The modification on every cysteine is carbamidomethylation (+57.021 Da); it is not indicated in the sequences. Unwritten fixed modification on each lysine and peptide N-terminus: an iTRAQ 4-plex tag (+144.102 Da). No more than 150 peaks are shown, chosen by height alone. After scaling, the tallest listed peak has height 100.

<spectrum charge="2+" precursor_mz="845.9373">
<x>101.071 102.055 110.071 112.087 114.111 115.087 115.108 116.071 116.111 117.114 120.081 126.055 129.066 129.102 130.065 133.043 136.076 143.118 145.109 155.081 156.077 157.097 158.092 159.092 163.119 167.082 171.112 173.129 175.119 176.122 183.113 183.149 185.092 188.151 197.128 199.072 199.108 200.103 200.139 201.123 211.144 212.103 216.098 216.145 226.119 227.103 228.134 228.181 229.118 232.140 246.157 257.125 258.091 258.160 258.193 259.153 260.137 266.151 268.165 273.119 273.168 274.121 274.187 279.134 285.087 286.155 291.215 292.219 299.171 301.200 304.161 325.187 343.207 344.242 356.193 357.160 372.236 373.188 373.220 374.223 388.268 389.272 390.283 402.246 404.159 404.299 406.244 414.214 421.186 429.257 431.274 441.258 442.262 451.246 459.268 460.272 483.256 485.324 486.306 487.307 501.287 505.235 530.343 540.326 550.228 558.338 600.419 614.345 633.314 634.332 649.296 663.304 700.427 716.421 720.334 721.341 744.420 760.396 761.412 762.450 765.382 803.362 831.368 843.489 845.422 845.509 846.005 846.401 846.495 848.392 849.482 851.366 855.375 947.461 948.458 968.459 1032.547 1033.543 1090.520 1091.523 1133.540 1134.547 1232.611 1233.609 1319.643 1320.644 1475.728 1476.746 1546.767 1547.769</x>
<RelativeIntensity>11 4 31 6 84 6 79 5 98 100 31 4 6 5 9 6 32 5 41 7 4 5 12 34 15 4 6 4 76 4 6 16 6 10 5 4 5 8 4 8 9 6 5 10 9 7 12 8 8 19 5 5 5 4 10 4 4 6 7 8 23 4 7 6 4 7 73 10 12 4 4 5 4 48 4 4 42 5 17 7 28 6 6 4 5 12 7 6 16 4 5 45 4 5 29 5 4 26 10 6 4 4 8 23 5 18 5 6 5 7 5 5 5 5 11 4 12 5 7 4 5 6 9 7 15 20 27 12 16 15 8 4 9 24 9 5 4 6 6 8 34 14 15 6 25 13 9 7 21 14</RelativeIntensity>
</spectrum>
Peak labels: imm. Q (101.07), imm. E (102.06), imm. R-17 (112.09), reporter (114.11), reporter (115.11), reporter (116.11), reporter (117.11), int GV-28 (129.10), int AV-28 (143.12), whole tag (145.11), int GV (157.10), y1-17 (158.09), imm. W (159.09), int AV (171.11), y1 (175.12), y1+i (176.12), a1 (188.15), int QA (200.10), int VQ-28 (200.14), int VE-28 (201.12), b1 (216.15), int VQ (228.13), int VE (229.12), int VW-28 (258.16), y2-17 (273.12), b2 (273.17), int VW (286.16), int VQA (299.17), a3 (344.24), b3 (372.24), int SVW (373.19), y3-17 (404.16), int WVQ (414.21), y3 (421.19), a4 (431.27), b4-18 (441.26), b4-18+i (442.26), b4 (459.27), b4+i (460.27), a5 (530.34), b5-18 (540.33), y4 (550.23), b5 (558.34), y5 (649.30), a6 (716.42), y6 (720.33), y6+i (721.34), b6 (744.42), y7-17 (831.37), b7 (843.49), y7 (848.39), y8 (947.46), y8+i (948.46), y9 (1133.54), y9+i (1134.55), y10 (1232.61), y10+i (1233.61), y11 (1319.64), y11+i (1320.64), y13 (1475.73)
First choice: AGVSVWVQAVEMDR
Match probability: 99%
Close rivals: nothing close
PTMs: only the fixed ones
Formula: C71[13C]3H119N20[15N]O22S
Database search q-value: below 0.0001
Protein match: START domain-containing protein 10 (Stard10, Q9JMD3)
Organism: Mus musculus
Precursor neutral mass: 1689.860 Da

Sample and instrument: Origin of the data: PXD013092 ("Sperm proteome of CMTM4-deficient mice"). Sample organism: Mus musculus. Recorded for this sample: material: sperm; itraq mix: Cmtm4 knockout and wild type. Digest: trypsin. The mass spectrometer was Q Exactive.